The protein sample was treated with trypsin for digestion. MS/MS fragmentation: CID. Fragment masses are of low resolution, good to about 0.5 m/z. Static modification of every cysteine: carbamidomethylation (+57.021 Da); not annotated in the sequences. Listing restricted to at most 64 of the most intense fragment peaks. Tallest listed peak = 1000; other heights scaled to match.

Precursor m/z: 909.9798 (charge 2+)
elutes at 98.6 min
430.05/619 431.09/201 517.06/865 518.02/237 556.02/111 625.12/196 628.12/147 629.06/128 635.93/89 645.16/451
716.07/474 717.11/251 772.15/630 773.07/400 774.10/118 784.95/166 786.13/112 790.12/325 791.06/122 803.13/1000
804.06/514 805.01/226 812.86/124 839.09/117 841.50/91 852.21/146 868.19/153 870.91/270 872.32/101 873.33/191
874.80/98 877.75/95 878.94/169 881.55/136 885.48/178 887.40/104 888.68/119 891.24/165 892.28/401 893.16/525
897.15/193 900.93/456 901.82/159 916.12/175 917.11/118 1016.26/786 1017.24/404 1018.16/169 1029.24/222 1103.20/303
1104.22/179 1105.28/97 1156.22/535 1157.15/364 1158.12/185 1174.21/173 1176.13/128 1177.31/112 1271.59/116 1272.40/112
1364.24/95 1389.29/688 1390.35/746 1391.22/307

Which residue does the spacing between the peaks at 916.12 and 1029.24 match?
Taking the difference yields 113.12, in agreement with leucine or isoleucine (L/I), residue mass 113.08.

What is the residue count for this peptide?
It contains 17 residues.

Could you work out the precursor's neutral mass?
Taking the proton mass 1.00728 off the m/z and then multiplying by 2 gives 1817.945 Da.

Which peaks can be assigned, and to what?
803.13 y8+; 517.06 y5+; 1016.26 b9+; 1390.35 b13+ iso1; 1389.29 b13+; 772.15 b7-H2O+; 430.05 y4+; 804.06 y8+ iso1; 716.07 y7+; 900.93 precursor-H2O++; 645.16 y6+; 1017.24 b9+ iso1; 773.07 b7-H2O+ iso1; 790.12 b7+; 1103.20 b10+; 717.11 y7+ iso1; 518.02 y5+ iso1; 1029.24 y10+; 431.09 y4+ iso1; 625.12 b6-H2O+; 1104.22 b10+ iso1; 916.12 y9+; 1174.21 b11+; 628.12 y6-NH3+; 1176.13 y11+; 791.06 b7+ iso1; 917.11 y9+ iso1; 1177.31 y11+ iso1; 556.02 b5+; 1364.24 y13+

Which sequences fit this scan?
[Acetyl]-ALDITSFLLSAQSPDAK (0.99)